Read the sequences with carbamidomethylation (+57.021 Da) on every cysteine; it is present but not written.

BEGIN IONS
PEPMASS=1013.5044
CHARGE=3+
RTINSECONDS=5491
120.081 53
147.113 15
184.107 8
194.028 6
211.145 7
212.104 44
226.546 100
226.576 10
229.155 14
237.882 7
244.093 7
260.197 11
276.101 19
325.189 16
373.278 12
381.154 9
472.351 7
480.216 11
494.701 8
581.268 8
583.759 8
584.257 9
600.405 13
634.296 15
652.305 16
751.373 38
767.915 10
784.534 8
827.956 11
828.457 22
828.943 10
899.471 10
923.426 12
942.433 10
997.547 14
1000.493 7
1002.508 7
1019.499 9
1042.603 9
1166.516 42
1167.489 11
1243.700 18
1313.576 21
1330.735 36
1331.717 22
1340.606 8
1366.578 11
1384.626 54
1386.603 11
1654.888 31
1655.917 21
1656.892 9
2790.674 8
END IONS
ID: DAGHVTAVGDEGGFAPNLSSNEEAIQVLIK
How sure: 99%
Molecular formula: C131H208N36O47; Calculated monoisotopic mass: 3037.4993 Da; Precursor error: -2.6 ppm; Bond coverage: 19 of 29; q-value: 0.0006; From protein: Enolase (eno, A0ABX5QSN3); Location: 196-225; Species: Fervidobacterium changbaicum; Stretches of unproven order: D1-G3, G9-D10, E11-G13, P16-L18, S20-N21, A24-I25
Peak labels: 120.08 imm(F), 147.11 y1, 184.11 int PN-CO, 212.10 int PN, 244.09 b3, 260.20 y2, 325.19 int PNL, 373.28 y3, 381.15 b4, 472.35 y4, 480.22 b5, 581.27 b6, 583.76 b13++, 584.26 b13++ iso1, 600.41 y5, 634.30 b7-H2O, 652.31 b7, 751.37 b8, 784.53 y7, 827.96 y15++, 923.43 b10, 1042.60 y9, 1166.52 b13, 1243.70 y11, 1313.58 b14, 1330.74 y12, 1366.58 b15-H2O, 1384.63 b15, 1654.89 y15

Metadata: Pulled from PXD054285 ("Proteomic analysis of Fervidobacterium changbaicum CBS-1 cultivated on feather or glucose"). Derived from Fervidobacterium changbaicum. The sample: strain: CBS-1; genome: CP026721. Digested with trypsin. What were the spectra measured on? Orbitrap Exploris 480.